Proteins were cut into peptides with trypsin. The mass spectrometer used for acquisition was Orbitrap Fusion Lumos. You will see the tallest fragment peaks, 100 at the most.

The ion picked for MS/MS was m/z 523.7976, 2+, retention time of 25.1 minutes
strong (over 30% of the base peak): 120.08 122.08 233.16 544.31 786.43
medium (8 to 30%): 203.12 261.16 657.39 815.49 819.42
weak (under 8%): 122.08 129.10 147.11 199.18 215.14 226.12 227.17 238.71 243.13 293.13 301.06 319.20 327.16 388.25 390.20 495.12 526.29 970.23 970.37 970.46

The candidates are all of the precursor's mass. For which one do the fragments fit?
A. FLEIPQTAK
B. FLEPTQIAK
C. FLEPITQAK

Option A, FLEIPQTAK. Count of matched b and y ions: 7 for A, 5 for B and 5 for C.

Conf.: 0.99
Labelled peaks: 544.31 = y5, 233.16 = a2, 786.43 = y7, 120.08 = immonium F, 261.16 = b2, 657.39 = y6, 390.20 = b3, 147.11 = y1, 319.20 = y3, 226.12 = internal PQ, 243.13 = internal LE, 215.14 = internal LE-CO, 526.29 = y5-H2O, 327.16 = internal PQT, 129.10 = y1-H2O